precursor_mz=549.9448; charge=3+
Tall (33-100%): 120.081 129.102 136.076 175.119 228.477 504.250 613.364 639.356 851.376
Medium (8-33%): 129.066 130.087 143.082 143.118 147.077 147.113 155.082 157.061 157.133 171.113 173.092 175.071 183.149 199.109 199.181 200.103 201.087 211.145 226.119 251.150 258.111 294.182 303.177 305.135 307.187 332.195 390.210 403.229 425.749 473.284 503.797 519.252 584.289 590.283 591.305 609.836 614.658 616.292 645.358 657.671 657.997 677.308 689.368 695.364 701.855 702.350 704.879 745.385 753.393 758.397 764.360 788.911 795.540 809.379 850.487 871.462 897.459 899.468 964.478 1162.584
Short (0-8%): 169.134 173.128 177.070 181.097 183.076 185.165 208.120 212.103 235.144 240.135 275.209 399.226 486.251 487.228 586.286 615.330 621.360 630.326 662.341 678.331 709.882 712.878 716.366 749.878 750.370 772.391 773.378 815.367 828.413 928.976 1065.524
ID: SSTPLPTISSSAENTR
Conf.: 99%
Lower-ranked matches: none
Formula: C67H114N20O28
Monoisotopic mass: 1646.8111 Da
Precursor error: +0.9 ppm
Bonds covered: 10 of 15
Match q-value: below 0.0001
Organism: Homo sapiens
Peak annotations: a_2 147.077 | b_2-H2O 157.061 | b_2 175.071 | y_1 175.119 | b_3-H2O 258.111 | y_3 390.210 | b_5 486.251 | y_4 519.252 | y_5 590.283 | y_13-NH3^2 678.331 | y_7 764.360 | y_15-NH3^2 772.391 | y_8 851.376 | y_9 964.478 | y_10 1065.524 | y_11 1162.584

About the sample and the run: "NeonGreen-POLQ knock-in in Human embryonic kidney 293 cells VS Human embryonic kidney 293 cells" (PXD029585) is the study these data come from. Sample origin: Homo sapiens. Recorded for this sample: strain: HEK-293T; material: nuclear extract; extract: mNeonGreen-Trap immunoprecipitation. Proteins were proteolysed with trypsin. Acquisition: HCD on Orbitrap Exploris 480.